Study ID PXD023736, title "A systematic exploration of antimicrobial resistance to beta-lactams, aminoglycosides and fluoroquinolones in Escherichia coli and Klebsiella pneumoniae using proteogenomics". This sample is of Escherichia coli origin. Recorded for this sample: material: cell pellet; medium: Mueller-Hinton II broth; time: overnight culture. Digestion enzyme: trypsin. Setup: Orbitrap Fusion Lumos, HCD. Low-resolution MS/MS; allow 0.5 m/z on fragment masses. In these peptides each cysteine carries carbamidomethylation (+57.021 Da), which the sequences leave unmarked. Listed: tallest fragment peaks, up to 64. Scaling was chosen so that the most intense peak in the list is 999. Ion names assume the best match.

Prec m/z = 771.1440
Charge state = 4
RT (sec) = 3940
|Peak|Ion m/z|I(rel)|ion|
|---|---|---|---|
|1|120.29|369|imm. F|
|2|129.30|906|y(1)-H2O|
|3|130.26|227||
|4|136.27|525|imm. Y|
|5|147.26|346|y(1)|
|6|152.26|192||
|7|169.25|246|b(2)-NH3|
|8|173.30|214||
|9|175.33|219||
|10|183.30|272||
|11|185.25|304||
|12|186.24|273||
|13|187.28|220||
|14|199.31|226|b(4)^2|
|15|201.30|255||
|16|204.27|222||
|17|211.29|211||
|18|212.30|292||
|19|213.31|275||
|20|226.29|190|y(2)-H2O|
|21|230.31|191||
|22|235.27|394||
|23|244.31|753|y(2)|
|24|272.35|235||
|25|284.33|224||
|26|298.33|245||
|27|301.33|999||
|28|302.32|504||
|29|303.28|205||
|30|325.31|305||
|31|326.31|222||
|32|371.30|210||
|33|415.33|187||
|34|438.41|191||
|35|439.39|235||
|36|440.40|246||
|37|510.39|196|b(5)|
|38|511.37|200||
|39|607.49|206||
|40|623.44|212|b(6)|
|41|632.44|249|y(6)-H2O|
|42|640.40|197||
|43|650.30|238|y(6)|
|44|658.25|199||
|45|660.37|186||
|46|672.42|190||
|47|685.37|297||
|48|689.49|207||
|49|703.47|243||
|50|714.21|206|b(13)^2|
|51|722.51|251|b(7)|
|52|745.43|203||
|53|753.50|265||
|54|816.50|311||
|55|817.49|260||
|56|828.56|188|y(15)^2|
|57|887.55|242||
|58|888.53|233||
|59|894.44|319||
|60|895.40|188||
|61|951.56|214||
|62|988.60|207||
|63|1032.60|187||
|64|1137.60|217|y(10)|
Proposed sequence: GKPNIIVLTM[+15.9949]DDLGYGQLPFDKGSFDPK
How sure: probable, 90%
Alternative assignments: n/a
PTMs: oxidation on M10
Chemical formula: C140H217N33O43S
Cleavages seen: 9 of 27
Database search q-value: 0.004
Source protein: Uncharacterized sulfatase YdeN (ydeN, P77318)
Residues: 56-83
Species: Escherichia coli